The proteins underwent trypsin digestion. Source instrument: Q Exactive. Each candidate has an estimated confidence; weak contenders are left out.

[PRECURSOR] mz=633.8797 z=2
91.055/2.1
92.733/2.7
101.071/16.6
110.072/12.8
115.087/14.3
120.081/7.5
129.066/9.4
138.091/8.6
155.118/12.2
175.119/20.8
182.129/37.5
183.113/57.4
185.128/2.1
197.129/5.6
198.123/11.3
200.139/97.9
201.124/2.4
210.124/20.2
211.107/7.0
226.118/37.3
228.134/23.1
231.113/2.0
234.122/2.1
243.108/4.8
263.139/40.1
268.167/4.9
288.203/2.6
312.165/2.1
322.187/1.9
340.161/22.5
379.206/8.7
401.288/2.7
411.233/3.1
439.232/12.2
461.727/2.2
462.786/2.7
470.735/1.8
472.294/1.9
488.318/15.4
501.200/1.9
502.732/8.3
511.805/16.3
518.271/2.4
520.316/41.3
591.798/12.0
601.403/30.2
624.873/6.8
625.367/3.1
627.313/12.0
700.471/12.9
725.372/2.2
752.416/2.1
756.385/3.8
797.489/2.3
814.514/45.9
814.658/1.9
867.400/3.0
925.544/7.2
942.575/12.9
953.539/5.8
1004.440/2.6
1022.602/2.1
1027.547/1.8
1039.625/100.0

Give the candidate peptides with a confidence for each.
#1 QVPQNVLSLLR	99%

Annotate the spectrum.
a(1) at 101.07, y(1) at 175.12, int. LS-H2O at 183.11, int. VP at 197.13, int. PQ-CO at 198.12, a(2) at 200.14, int. LS at 201.12, b(2)-H2O at 210.12, b(2)-NH3 at 211.11, int. PQ at 226.12, b(2) at 228.13, int. QN at 243.11, y(2) at 288.20, int. PQN at 340.16, y(3) at 401.29, int. VPQN at 439.23, y(8)-H2O++ at 462.79, y(4) at 488.32, y(9)-NH3++ at 511.81, y(9)++ at 520.32, y(5) at 601.40, precursor-H2O++ at 624.87, precursor-NH3++ at 625.37, y(6) at 700.47, y(7)-NH3 at 797.49, y(7) at 814.51, y(8)-NH3 at 925.54, y(8) at 942.58, y(9)-NH3 at 1022.60, y(9) at 1039.63

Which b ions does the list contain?
b2.